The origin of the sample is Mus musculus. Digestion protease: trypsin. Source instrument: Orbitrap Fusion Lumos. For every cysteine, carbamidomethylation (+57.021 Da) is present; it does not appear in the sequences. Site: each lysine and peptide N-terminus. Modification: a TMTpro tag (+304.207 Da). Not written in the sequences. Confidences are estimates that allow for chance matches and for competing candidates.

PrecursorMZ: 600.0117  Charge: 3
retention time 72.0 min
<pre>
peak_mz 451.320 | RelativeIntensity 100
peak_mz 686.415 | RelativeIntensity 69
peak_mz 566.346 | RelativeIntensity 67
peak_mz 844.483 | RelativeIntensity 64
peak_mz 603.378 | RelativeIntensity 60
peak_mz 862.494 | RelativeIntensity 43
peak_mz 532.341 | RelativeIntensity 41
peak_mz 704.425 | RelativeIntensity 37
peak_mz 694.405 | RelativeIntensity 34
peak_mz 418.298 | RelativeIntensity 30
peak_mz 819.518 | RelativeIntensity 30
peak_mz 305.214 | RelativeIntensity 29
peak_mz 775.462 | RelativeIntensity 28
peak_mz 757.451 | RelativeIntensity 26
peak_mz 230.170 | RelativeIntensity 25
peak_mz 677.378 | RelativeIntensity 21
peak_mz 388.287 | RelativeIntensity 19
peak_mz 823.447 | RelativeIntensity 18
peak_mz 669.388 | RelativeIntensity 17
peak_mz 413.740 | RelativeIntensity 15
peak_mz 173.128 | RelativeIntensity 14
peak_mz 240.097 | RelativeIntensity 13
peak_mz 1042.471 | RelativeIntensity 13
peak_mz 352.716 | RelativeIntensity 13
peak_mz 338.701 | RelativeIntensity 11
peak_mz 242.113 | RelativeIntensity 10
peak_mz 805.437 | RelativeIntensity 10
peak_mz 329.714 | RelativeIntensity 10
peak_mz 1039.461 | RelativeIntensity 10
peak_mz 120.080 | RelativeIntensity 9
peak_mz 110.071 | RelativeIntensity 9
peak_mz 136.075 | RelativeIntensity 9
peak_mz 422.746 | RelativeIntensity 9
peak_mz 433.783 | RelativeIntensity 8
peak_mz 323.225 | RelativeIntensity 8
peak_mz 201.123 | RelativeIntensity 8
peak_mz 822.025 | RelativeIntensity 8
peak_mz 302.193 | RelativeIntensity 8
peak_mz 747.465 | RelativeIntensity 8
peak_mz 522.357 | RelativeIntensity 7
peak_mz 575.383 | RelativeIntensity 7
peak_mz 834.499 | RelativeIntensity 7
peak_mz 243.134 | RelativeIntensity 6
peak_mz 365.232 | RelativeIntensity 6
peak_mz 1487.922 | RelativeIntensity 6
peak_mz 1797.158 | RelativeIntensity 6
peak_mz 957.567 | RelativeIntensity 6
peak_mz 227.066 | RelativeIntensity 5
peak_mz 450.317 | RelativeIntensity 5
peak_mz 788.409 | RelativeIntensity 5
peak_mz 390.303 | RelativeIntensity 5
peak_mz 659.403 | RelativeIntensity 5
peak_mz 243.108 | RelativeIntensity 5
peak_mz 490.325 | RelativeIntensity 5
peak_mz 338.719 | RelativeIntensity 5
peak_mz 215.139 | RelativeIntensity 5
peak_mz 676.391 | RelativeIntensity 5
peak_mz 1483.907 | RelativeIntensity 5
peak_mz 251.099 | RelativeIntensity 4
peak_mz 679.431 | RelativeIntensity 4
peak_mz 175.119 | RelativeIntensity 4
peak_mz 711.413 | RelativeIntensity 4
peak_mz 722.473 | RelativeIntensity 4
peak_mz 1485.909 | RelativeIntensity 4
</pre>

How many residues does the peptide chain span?
Residue count: 11.

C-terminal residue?
Lysine [K].

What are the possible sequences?
LNATASLEQDK
Assignment confidence: high

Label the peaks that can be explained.
internal SL-28 at 173.13, internal SL at 201.12, internal LE-28 at 215.14, internal LE at 243.13, cleaved tag at 305.21, y3-18(2+) at 338.70, a1 at 390.30, b1 at 418.30, y1 at 451.32, b2 at 532.34, y2 at 566.35, a3 at 575.38, b3 at 603.38, y3-18 at 676.39, y3-17 at 677.38, b4-18 at 686.42, y3 at 694.41, b4 at 704.43, a5 at 747.47, b5-18 at 757.45, b5 at 775.46, y4-18 at 805.44, y4 at 823.45, a6 at 834.50, b6-18 at 844.48, b6 at 862.49, b7-18 at 957.57

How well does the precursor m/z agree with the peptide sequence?
m/z calculated: 600.0116. Resulting error: +0.2 ppm.